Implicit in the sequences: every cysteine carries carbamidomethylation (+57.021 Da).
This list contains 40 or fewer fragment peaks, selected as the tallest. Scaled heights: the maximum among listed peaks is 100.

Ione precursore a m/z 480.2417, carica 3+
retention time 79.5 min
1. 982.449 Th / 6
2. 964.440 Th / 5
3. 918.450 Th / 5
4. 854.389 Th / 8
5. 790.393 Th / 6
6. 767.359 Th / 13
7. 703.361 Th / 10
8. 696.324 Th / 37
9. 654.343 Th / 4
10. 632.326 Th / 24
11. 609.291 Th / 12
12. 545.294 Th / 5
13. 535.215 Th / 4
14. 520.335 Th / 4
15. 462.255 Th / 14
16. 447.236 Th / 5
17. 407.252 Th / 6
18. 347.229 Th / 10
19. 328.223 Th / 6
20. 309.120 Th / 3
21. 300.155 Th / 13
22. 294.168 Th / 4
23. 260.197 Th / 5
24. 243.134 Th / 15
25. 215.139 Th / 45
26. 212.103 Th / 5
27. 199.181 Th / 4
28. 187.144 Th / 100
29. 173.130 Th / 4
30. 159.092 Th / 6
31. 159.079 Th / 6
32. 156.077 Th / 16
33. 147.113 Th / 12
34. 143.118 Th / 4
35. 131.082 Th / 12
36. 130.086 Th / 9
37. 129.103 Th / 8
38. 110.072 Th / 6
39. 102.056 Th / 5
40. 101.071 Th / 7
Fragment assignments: 147.113 (y1), 260.197 (y2), 347.229 (y3), 462.255 (y4), 609.291 (y5), 696.324 (y6), 767.359 (y7), 854.389 (y8), 982.449 (y10), 215.139 (b2), 328.223 (b3), 129.103 (y1-H2O), 130.086 (y1-NH3), 545.294 (y5-CH4SO), 632.326 (y6-CH4SO), 703.361 (y7-CH4SO), 790.393 (y8-CH4SO), 918.450 (y10-CH4SO), 964.440 (y10-H2O), 654.343 (b7-H2O), 187.144 (a2), 243.134 (internal LE), 300.155 (internal LEG), 102.056 (imm E)
Top hit: TLLEGASASM[Oxidation]DSLK
Reliability: firm, 99%
Molecular formula: C59H103N15O24S | Share of listed intensity explained: 80% | Backbone bonds with an ion: 11 of 13 | Stretches of unproven order: T1-L2, G5-A6

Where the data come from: The study profiles the whole proteomes of 7 Helicobacter pylori strains by LC-MS/MS. It searches the data against a non-redundant tryptic peptide database built from 52 sequenced H. pylori genomes, so that strains without a sequenced genome can also be analysed. Strains are clustered by proteome profile and compared with genome-based clustering, and phosphorylation sites are identified. Sample details: organism: Helicobacter pylori. Proteins were cut into peptides with trypsin.